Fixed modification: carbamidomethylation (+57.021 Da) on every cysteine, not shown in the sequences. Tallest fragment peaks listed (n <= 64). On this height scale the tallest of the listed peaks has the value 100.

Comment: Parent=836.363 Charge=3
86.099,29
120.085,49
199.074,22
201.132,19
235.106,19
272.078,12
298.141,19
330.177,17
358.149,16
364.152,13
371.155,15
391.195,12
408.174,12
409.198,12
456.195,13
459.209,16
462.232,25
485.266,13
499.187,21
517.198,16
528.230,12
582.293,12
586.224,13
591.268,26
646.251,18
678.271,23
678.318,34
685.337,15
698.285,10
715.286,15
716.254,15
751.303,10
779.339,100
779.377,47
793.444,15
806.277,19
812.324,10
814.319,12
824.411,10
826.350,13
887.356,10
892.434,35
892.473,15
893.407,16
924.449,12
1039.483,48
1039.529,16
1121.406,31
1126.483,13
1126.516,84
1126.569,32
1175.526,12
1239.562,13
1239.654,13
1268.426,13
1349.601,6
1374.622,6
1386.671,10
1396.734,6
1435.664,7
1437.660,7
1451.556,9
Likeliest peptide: ECVQECVSEFISFITSEASER, 0.99
Molecular formula: C105H163N27O40S2; Matched intensity: 47%; Bond coverage: 12 of 20; Protein match: Nuclear transcription factor Y subunit beta (NFYB, P25208); Location: 84-104; Taxon: Homo sapiens; Stretches of unproven order: E1-Q4, V7-E9, F10-I11, S19-R21
Ion assignments:
86.099,29 (imm. L/I)
120.085,49 (?)
199.074,22 (?)
201.132,19 (?)
235.106,19 (internal SF)
272.078,12 (?)
298.141,19 (?)
330.177,17 (?)
358.149,16 (?)
364.152,13 (?)
371.155,15 (?)
391.195,12 (y3)
408.174,12 (?)
409.198,12 (?)
456.195,13 (?)
459.209,16 (?)
462.232,25 (y4)
485.266,13 (?)
499.187,21 (b4-H2O)
517.198,16 (b4)
528.230,12 (?)
582.293,12 (?)
586.224,13 (?)
591.268,26 (y5)
646.251,18 (b5)
678.271,23 (?)
678.318,34 (y6)
685.337,15 (y12-NH3^2+)
698.285,10 (?)
715.286,15 (?)
716.254,15 (?)
751.303,10 (?)
779.339,100 (y7)
779.377,47 (?)
793.444,15 (?)
806.277,19 (b6)
812.324,10 (?)
814.319,12 (?)
824.411,10 (?)
826.350,13 (?)
887.356,10 (b7-H2O)
892.434,35 (y8)
892.473,15 (?)
893.407,16 (?)
924.449,12 (?)
1039.483,48 (y9)
1039.529,16 (?)
1121.406,31 (b9)
1126.483,13 (?)
1126.516,84 (y10)
1126.569,32 (?)
1175.526,12 (?)
1239.562,13 (?)
1239.654,13 (?)
1268.426,13 (?)
1349.601,6 (?)
1374.622,6 (?)
1386.671,10 (y12)
1396.734,6 (?)
1435.664,7 (?)
1437.660,7 (?)
1451.556,9 (b12-NH3)

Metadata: Material from Homo sapiens was analysed. Tryptic digest of 4 µg cell lysate injected directly onto a 2 m, 100 µm i.d. monolithic silica C18 capillary column; 8 h gradient at 500 nL/min; TripleTOF 5600. Digested with trypsin. The experiment used TripleTOF 5600 as its mass spectrometer.